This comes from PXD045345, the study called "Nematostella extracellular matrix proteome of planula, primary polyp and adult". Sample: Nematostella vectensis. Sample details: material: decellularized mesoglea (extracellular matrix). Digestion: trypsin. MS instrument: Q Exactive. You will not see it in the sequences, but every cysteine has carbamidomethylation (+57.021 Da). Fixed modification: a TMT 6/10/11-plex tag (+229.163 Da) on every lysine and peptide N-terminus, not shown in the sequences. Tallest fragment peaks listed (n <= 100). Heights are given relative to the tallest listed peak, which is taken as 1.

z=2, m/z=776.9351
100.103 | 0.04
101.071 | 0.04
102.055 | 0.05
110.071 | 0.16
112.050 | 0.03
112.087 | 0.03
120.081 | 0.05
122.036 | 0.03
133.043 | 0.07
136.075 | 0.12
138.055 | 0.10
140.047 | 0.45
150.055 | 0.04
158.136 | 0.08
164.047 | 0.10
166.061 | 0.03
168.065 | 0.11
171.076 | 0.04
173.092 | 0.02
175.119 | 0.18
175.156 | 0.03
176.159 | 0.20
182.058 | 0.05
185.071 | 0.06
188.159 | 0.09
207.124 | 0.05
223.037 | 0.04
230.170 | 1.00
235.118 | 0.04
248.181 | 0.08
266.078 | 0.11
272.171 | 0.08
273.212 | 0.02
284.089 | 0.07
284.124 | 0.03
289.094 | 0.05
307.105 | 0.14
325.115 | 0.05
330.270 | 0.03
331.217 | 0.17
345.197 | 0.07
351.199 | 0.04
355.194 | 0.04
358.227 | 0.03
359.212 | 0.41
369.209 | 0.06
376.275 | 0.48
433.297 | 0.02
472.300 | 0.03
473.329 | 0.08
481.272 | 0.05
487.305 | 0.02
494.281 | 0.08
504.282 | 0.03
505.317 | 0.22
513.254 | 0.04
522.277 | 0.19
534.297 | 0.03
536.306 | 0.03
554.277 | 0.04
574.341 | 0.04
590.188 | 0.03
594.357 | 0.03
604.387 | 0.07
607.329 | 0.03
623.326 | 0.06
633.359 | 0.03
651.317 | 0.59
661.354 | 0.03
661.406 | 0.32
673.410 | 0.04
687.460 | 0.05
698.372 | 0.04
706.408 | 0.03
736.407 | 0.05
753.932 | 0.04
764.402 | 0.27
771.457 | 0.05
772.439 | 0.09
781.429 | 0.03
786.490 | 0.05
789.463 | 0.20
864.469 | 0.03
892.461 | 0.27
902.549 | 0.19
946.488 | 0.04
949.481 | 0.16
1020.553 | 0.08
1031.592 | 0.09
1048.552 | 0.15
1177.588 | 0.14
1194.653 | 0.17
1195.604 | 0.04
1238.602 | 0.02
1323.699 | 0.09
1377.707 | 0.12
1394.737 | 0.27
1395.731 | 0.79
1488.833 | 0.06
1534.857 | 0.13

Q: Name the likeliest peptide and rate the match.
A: EYEIQGVEK
Conf.: 0.99

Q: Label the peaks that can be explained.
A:
101.071	immonium Q
102.055	immonium E
136.075	immonium Y
230.170	cleaved tag
331.217	a1
359.212	b1
376.275	y1
487.305	y2-H2O
494.281	a2
505.317	y2
522.277	b2
604.387	y3
623.326	a3
651.317	b3
661.406	y4
736.407	a4
764.402	b4
771.457	y5-H2O
772.439	y5-NH3
789.463	y5
864.469	a5
892.461	b5
902.549	y6
949.481	b6
1020.553	a7
1031.592	y7
1048.552	b7
1177.588	b8
1194.653	y8

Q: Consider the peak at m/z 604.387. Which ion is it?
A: What appears at m/z 604.387 is y3, namely the last 3 residues (VEK), charge 1+.

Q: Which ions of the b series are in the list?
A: b1, b2, b3, b4, b5, b6, b7 and b8.

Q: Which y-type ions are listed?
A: y1, y2, y3, y4, y5, y6, y7 and y8.